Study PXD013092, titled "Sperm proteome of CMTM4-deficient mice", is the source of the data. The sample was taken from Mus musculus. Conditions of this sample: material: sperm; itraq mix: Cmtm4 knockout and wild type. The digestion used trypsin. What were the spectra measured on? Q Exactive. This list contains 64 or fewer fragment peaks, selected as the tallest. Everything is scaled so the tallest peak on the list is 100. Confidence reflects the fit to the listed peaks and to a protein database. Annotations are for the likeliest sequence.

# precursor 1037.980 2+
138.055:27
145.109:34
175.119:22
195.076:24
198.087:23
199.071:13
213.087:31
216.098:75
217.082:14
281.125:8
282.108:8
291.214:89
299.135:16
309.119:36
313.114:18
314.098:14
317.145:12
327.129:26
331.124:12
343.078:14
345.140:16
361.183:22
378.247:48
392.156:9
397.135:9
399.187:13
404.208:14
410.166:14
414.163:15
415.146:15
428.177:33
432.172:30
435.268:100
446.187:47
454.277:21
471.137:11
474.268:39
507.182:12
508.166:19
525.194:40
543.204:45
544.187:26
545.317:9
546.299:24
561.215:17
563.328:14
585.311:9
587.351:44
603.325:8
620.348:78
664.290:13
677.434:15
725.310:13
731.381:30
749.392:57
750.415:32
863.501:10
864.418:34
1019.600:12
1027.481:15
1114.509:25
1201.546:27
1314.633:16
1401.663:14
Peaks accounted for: 145.11 [intact tag]; 198.09 [int TN-18]; 199.07 [int TD-18]; 213.09 [b2-18]; 216.10 [int TN]; 217.08 [int TD]; 291.21 [y1]; 313.11 [int NTD-18]; 317.15 [a3]; 327.13 [b3-18]; 331.12 [int NTD]; 345.14 [b3]; 378.25 [y2]; 428.18 [b4-18]; 432.17 [int TNTD]; 435.27 [y3]; 446.19 [b4]; 543.20 [b5-18]; 544.19 [b5-17]; 545.32 [y4-18]; 546.30 [y4-17]; 561.22 [b5]; 563.33 [y4]; 603.33 [y5-17]; 620.35 [y5]; 731.38 [y6-18]; 749.39 [y6]; 864.42 [y7]; 1027.48 [y8]; 1114.51 [y9]; 1201.55 [y10]; 1314.63 [y11]; 1401.66 [y12]
First choice: [+42.0106]-STNTDLSLSSYDEGQGSK[+144.1021] (99%)
Modified residues: acetylation on the N-terminus and an iTRAQ 4-plex tag on K18
Chemical formula: C82[13C]3H135N22[15N]O37
Monoisotopic mass: 2073.9460 Da
Order taken from the database: S1-N3